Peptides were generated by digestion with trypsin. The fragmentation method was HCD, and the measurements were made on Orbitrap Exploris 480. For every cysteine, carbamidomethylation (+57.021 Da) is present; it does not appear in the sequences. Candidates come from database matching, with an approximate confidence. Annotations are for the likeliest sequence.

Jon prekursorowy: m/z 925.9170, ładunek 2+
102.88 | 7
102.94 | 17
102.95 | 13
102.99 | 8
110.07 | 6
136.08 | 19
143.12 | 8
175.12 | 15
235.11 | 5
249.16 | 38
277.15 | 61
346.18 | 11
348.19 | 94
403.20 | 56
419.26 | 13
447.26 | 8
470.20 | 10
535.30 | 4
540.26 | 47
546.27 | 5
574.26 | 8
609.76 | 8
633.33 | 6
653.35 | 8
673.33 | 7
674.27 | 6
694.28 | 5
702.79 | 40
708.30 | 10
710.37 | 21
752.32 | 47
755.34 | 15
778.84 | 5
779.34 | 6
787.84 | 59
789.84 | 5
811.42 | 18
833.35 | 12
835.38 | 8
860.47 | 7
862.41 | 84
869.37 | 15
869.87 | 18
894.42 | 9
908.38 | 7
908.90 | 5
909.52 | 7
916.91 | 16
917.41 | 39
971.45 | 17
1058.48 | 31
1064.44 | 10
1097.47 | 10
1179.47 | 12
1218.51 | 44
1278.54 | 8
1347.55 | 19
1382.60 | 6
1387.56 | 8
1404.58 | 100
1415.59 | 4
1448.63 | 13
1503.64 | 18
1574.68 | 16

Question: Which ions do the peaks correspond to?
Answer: [(175.12, "y1"), (346.18, "y3"), (403.20, "y4"), (540.26, "y5"), (653.35, "y6"), (710.37, "y7"), (811.42, "y8"), (971.45, "y9"), (1058.48, "y10"), (1218.51, "y11"), (609.76, "y11++"), (1347.55, "y12"), (1404.58, "y13"), (702.79, "y13++"), (1503.64, "y14"), (752.32, "y14++"), (1574.68, "y15"), (787.84, "y15++"), (869.37, "y16++"), (277.15, "b2"), (348.19, "b3"), (447.26, "b4"), (633.33, "b6"), (1448.63, "b13"), (1387.56, "y13-NH3"), (694.28, "y13-NH3++"), (778.84, "y15-H2O++"), (249.16, "a2"), (419.26, "a4"), (916.91, "precursor-H2O++"), (917.41, "precursor-NH3++"), (235.11, "internal YA"), (110.07, "Imm-H"), (136.08, "Imm-Y"), (779.34, "y15-H2O++ 13C"), (869.87, "y16++ 13C")]

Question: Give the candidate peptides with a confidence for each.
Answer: LYAVGECSCTGLHGGNR
Chance of being right: 99%
Other candidates: none in contention

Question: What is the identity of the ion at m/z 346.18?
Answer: m/z 346.18 is y3: the last 3 residues (GNR), charge 1+.

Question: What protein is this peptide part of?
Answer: L-aspartate oxidase (BT_3184, Q8A2X1, Bacteroides thetaiotaomicron), residues 369 to 385 (not unique: other genes encoding it, 7).